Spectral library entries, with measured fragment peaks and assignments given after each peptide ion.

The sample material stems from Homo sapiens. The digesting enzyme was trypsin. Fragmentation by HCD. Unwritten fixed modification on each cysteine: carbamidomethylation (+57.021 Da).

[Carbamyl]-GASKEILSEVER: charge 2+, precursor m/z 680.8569
101.0347 / 48 <b1>
110.0713 / 115
120.0807 / 176
129.1021 / 999
130.0860 / 57
136.0754 / 113
147.0281 / 49
147.1125 / 113
159.0760 / 300 <internal AS>
172.0712 / 185 <b2>
175.1187 / 228 <y1>
183.1486 / 44
187.0706 / 242
198.1233 / 99 <internal SK-H2O>
216.1336 / 337 <internal SK>
231.1080 / 51 <a3>
257.0626 / 134
259.1027 / 87 <b3>
302.0971 / 62
326.1803 / 54
403.2289 / 77 <y3>
413.2083 / 94
455.2267 / 55
473.2343 / 87
498.2271 / 46 <b5-H2O>
516.2408 / 85 <b5>
532.2691 / 60 <y4>
551.8088 / 82 <y9++>
586.3121 / 50 <y10-H2O++>
595.3224 / 45 <y10++>
613.3314 / 53
619.3018 / 327 <y5>
659.3532 / 94
728.3624 / 69
732.3857 / 443 <y6>
825.4112 / 192
845.4700 / 460 <y7>
956.4960 / 85 <y8-H2O>
974.5117 / 578 <y8>
1102.6064 / 97 <y9>
Certainty: very strong